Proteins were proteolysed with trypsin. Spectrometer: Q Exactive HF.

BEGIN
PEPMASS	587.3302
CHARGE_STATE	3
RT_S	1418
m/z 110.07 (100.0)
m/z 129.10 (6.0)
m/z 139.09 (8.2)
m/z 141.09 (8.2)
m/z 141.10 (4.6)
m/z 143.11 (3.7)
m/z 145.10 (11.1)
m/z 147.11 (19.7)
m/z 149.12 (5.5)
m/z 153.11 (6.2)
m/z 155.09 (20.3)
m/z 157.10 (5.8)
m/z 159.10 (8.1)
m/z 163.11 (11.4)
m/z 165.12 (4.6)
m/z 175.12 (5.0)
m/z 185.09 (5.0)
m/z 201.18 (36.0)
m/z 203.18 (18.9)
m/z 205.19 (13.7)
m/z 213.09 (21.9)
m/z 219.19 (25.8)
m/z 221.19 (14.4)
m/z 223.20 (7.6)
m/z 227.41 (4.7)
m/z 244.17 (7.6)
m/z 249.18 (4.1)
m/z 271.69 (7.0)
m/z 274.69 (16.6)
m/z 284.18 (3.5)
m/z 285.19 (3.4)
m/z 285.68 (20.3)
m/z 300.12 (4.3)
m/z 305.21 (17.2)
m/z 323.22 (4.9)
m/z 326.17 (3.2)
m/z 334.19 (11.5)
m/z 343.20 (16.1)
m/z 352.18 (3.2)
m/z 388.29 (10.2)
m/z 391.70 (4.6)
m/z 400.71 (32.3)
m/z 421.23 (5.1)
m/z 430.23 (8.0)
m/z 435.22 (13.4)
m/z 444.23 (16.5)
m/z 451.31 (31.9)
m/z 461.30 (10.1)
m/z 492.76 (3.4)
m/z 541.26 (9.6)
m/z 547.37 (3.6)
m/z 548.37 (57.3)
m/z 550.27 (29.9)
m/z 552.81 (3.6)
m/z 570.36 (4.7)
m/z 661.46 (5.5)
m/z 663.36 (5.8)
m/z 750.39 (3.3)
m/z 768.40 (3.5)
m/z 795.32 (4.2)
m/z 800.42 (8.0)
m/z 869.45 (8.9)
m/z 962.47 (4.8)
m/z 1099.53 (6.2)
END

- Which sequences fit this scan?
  {"HK(+304.21)DDSPDLPK(+304.21)": "99%"}

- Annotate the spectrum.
  110.07,H immonium
157.10,internal-SP-CO
185.09,internal-SP
213.09,internal-PD
274.69,y2^2
285.68,b2^2
326.17,internal-PDL
334.19,b3-H2O^2
343.20,b3^2
391.70,b4-H2O^2
400.71,b4^2
435.22,b5-H2O^2
444.23,b5^2
451.31,y1
492.76,b6^2
541.26,b7-H2O^2
548.37,y2
550.27,b7^2
570.36,b2
661.46,y3
663.36,internal-K(+304.21)DD
750.39,internal-K(+304.21)DDS
800.42,b4
1099.53,b7

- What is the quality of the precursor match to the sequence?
  The theoretical m/z is 587.3315, which gives an error of -2.2 ppm.

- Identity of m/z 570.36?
  m/z 570.36 is assigned as b2, that is, the first 2 residues (HK), charge 1+.

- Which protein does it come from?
  Albumin (ALB, P02769, Bos taurus), residues 129 to 138 (not unique: other genes encoding it, 3).

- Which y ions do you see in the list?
  y1, y2 and y3.